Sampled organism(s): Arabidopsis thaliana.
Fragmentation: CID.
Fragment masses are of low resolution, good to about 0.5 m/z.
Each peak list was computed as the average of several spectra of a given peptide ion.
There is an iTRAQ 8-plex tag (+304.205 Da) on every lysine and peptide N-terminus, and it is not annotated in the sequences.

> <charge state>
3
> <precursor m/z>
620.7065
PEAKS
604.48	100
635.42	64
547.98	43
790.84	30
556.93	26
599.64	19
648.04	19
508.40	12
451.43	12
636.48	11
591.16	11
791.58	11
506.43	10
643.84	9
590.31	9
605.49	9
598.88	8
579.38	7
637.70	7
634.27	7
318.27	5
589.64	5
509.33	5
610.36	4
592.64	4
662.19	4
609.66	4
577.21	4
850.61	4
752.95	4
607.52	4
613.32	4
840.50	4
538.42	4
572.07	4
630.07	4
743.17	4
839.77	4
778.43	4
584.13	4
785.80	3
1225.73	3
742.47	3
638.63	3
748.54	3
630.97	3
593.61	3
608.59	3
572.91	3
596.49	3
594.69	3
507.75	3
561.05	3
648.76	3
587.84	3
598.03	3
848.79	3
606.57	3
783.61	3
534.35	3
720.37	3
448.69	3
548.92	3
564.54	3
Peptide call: VLHELDTLPSK (prob. 99%)
Modifications: only the fixed ones
Elemental formula: C70[13C]14H142N20[15N]2O24
Backbone bonds with an ion: 6 of 10
Taxon: Arabidopsis thaliana
Ions assigned: 451.43 y1 | 538.42 y2 | 635.42 y3 | 748.54 y4 | 783.61 b4 | 506.43 b6^2 | 556.93 b7^2 | 1225.73 b8 | 613.32 b8^2 | 547.98 b7-18^2 | 636.48 y3+i